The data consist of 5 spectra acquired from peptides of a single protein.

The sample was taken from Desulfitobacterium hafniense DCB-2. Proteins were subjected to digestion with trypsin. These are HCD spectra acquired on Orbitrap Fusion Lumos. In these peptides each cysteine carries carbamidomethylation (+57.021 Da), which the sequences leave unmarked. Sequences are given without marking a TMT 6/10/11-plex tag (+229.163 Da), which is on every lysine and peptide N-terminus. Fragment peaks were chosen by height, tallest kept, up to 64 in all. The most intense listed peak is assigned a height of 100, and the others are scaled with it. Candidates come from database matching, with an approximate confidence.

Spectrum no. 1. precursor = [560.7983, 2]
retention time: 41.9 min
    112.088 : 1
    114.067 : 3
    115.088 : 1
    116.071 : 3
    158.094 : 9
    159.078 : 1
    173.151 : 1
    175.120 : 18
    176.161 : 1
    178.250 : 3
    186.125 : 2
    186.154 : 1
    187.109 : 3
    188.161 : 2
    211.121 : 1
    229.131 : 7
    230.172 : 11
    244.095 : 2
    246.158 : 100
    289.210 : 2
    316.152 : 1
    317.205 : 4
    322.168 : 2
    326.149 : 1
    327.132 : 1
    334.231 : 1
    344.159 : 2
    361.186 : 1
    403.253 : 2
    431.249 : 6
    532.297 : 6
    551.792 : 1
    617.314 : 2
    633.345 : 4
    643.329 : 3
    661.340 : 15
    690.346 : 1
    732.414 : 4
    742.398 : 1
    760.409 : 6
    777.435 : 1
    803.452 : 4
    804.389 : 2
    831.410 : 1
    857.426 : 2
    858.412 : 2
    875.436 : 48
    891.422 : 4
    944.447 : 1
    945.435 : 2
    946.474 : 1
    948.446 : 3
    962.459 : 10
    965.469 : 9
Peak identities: 175.120 y1+ +R, 246.158 y2+ +A, 361.186 y3+ +D, 690.346 y6+ +ETV, 804.389 y7+ +N, 317.205 b1+ +S, 431.249 b2+ +N, 661.340 b4+ +ET, 760.409 b5+ +V, 875.436 b6+ +D, 946.474 b7+ +A, 158.094 y1-NH3+, 229.131 y2-NH3+, 344.159 y3-NH3+, 643.329 b4-H2O+, 742.398 b5-H2O+, 857.426 b6-H2O+, 858.412 b6-NH3+, 289.210 a1+, 403.253 a2+, 532.297 a3+, 633.345 a4+, 732.414 a5+, 551.792 precursor-H2O++, 244.095 internal NE, 316.152 internal TVD, 112.088 immonium R-NH3, 230.172 whole tag
Peptide candidates:
* SNETVDAR: 98%

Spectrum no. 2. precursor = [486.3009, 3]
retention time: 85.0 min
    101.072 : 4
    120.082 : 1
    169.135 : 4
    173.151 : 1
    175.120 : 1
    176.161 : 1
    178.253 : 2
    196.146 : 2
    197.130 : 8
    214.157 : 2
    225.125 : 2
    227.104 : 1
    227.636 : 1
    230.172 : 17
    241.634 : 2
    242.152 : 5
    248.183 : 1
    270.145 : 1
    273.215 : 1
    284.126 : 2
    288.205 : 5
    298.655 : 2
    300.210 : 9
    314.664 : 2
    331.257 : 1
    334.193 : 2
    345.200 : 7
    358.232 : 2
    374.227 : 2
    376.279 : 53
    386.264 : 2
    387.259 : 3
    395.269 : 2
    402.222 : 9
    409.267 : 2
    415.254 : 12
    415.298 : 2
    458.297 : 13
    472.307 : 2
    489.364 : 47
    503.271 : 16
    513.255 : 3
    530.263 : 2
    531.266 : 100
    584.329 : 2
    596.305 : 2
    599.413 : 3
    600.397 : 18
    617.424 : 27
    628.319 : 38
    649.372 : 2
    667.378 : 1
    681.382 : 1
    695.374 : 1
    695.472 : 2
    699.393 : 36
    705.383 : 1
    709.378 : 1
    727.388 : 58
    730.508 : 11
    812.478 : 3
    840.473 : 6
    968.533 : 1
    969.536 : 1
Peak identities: 376.279 y1+ +K, 489.364 y2+ +L, 617.424 y3+ +Q, 730.508 y4+ +I, 345.200 b1+ +D, 402.222 b2+ +G, 531.266 b3+ +E, 628.319 b4+ +P, 727.388 b5+ +V, 840.473 b6+ +I, 968.533 b7+ +Q, 599.413 y3-H2O+, 600.397 y3-NH3+, 513.255 b3-H2O+, 709.378 b5-H2O+, 374.227 a2+, 503.271 a3+, 699.393 a5+, 812.478 a6+, 169.135 internal PV-CO, 197.130 internal PV, 214.157 internal IQ-CO, 227.104 internal EP, 242.152 internal IQ, 284.126 internal GEP, 101.072 immonium Q, 230.172 whole tag, 969.536 b7+ isotope
Peptide candidates:
* DGEPVIQLK: 99%

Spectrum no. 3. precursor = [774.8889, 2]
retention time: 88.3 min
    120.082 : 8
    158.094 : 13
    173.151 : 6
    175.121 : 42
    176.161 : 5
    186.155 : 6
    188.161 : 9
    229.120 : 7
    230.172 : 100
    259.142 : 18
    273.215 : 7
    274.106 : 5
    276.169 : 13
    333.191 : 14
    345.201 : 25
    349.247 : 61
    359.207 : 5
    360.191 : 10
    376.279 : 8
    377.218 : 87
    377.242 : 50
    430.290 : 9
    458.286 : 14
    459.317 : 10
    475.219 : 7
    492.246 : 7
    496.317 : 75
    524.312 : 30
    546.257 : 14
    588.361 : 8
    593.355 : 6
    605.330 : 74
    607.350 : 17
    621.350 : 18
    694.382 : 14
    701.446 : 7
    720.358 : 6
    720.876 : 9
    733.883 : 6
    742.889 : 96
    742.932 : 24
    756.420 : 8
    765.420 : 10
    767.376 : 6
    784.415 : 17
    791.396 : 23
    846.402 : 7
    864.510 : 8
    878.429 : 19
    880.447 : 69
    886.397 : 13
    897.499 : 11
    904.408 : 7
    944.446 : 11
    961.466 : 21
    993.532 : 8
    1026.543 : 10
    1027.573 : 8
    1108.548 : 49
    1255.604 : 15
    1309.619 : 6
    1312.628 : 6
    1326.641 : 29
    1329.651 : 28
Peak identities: 175.121 y1+ +R, 276.169 y2+ +T, 377.218 y3+ +T, 492.246 y4+ +D, 605.330 y5+ +L, 720.358 y6+ +D, 791.396 y7+ +A, 878.429 y8+ +S, 377.242 b1+ +F, 524.312 b2+ +F, 944.446 b6+, 158.094 y1-NH3+, 259.142 y2-NH3+, 359.207 y3-H2O+, 360.191 y3-NH3+, 475.219 y4-NH3+, 961.466 y9-CH4SO+, 607.350 b3-CH4SO+, 694.382 b4-CH4SO+, 765.420 b5-CH4SO+, 880.447 b6-CH4SO+, 993.532 b7-CH4SO+, 1255.604 b9-H2O+, 349.247 a1+, 496.317 a2+, 742.889 precursor-CH4SO++, 229.120 internal DL, 274.106 internal SAD, 120.082 immonium F, 230.172 whole tag
Peptide candidates:
* FFM[Oxidation]SADLDTTR: 99%

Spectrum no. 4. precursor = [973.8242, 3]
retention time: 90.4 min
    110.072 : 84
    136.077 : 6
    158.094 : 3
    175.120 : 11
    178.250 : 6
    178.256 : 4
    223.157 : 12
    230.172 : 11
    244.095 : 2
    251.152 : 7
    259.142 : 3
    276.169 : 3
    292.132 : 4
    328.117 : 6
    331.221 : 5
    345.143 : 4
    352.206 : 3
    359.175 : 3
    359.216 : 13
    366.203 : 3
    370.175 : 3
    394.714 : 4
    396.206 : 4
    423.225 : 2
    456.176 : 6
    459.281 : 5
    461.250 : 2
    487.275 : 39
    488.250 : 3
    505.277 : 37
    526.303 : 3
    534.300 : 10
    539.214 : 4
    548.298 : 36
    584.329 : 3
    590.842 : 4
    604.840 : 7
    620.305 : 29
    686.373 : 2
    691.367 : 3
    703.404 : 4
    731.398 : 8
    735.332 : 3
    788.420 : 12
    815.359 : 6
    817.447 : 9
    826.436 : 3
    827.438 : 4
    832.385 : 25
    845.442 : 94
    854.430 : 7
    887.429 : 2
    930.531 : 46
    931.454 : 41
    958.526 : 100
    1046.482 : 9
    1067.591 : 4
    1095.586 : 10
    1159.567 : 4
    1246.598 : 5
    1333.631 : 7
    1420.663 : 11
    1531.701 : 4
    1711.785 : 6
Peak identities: 175.120 y1+ +R, 276.169 y2+ +T, 505.277 y4+ +QT, 620.305 y5+ +D, 735.332 y6+ +D, 832.385 y7+ +P, 931.454 y8+ +V, 1046.482 y9+ +D, 1159.567 y10+ +L, 1246.598 y11+ +S, 1333.631 y12+ +S, 1420.663 y13+ +S, 1711.785 y15+ +YQ, 359.216 b1+ +E, 487.275 b2+ +Q, 584.329 b3+ +P, 731.398 b4+ +F, 788.420 b5+ +G, 845.442 b6+ +G, 958.526 b7+ +I, 1095.586 b8+ +H, 548.298 b8++, 604.840 b9++ +I, 686.373 b10++ +Y, 158.094 y1-NH3+, 259.142 y2-NH3+, 488.250 y4-NH3+, 815.359 y7-NH3+, 1531.701 y14-NH3+, 827.438 b6-H2O+, 331.221 a1+, 459.281 a2+, 703.404 a4+, 817.447 a6+, 930.531 a7+, 1067.591 a8+, 223.157 internal IH-CO, 244.095 internal DQ, 251.152 internal IH, 292.132 internal YQ, 328.117 internal PDD, 345.143 internal DQT, 359.175 internal PFGG, 456.176 internal PDDQ, 110.072 immonium H, 136.077 immonium Y, 230.172 whole tag
Peptide candidates:
* EQPFGGIHIYQSSSLDVPDDQTTR: 99%

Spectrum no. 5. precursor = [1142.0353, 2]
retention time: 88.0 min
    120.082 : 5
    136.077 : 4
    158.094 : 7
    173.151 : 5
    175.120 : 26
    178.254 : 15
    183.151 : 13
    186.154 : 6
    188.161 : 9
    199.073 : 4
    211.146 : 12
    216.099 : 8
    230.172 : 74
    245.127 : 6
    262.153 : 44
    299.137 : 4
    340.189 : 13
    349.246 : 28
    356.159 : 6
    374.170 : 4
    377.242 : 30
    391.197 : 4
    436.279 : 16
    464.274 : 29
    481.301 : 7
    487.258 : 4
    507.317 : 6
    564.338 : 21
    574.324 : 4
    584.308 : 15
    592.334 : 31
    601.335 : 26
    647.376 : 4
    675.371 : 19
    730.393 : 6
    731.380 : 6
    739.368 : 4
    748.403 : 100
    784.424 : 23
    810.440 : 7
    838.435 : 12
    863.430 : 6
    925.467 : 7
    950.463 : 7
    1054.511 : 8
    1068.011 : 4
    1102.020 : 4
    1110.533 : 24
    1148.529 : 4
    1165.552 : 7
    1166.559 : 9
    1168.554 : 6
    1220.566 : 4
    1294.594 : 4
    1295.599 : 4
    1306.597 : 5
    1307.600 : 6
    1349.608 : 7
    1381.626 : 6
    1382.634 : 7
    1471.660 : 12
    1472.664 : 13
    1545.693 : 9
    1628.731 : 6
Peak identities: 175.120 y1+ +R, 262.153 y2+ +S, 391.197 y3+ +E, 601.335 y5+ +PL, 748.403 y6+ +F, 863.430 y7+ +D, 950.463 y8+ +S, 1165.552 y10+ +NT, 1294.594 y11+ +E, 1381.626 y12+ +S, 377.242 b1+ +F, 464.274 b2+ +S, 592.334 b3+ +Q, 739.368 b4+ +M[Oxidation], 158.094 y1-NH3+, 245.127 y2-NH3+, 374.170 y3-NH3+, 487.258 y4-NH3+, 584.308 y5-NH3+, 730.393 y6-H2O+, 731.380 y6-NH3+, 1148.529 y10-NH3+, 574.324 b3-H2O+, 675.371 b4-CH4SO+, 838.435 b5-CH4SO+, 925.467 b6-CH4SO+, 1054.511 b7-CH4SO+, 1168.554 b8-CH4SO+, 1471.660 b11-CH4SO+, 349.246 a1+, 436.279 a2+, 564.338 a3+, 183.151 internal PL-CO, 211.146 internal PL, 216.099 internal SQ, 340.189 internal PLE, 120.082 immonium F, 136.077 immonium Y, 230.172 whole tag, 1166.559 y10+ isotope, 1295.599 y11+ isotope, 1382.634 y12+ isotope, 1472.664 b11-CH4SO+ isotope
Peptide candidates:
* FSQM[Oxidation]YSENTSDFPLESR: 99%

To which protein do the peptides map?
Swt1-like HEPN domain-containing protein (Dhaf_0639, B8FV58).

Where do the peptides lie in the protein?
DGEPVIQLK (253-261), FSQMYSENTSDFPLESR (495-511), EQPFGGIHIYQSSSLDVPDDQTTR (728-751), SNETVDAR (842-849), FFMSADLDTTR (1065-1075).

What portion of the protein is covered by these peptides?
Of 1137 residues, they cover 69 (6%).